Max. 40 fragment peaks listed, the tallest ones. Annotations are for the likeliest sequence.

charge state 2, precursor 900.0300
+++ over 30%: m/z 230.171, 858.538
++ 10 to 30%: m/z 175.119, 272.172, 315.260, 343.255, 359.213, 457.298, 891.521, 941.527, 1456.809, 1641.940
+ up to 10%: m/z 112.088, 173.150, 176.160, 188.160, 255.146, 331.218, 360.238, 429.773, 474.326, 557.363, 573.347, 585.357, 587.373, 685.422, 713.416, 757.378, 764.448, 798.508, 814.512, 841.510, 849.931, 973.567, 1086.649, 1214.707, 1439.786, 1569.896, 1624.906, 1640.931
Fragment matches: 112.088 (imm R-NH3), 175.119 (y1), 230.171 (cleaved tag), 255.146 (y2-NH3), 272.172 (y2), 315.260 (a1), 343.255 (b1), 429.773 (y5++), 457.298 (b2), 557.363 (a3), 585.357 (b3), 587.373 (int. TK[+229.1629]Q), 685.422 (a4), 713.416 (b4), 764.448 (b9++), 841.510 (y5-NH3), 858.538 (y5), 891.521 (precursor-NH3++), 941.527 (b6), 973.567 (y6), 1086.649 (y7), 1214.707 (y8), 1439.786 (y10-NH3), 1456.809 (y10)
Best hit: [+229.1629]-INQQLDTK[+229.1629]QPR (very likely)
Calculated monoisotopic mass: 1798.0467 Da; Mass error: -0.7 ppm; Matched intensity: 78%; Cleavages seen: 8 of 10; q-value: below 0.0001

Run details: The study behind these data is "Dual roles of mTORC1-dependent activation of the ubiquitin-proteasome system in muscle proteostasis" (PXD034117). In terms of species, the sample is from Mus musculus. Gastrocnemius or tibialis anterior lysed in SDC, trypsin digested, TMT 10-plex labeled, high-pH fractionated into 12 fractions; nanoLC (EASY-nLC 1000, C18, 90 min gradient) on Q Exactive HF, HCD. Experimental condition: material: skeletal muscle. Proteins were digested with trypsin. Instrument for these spectra: Q Exactive HF.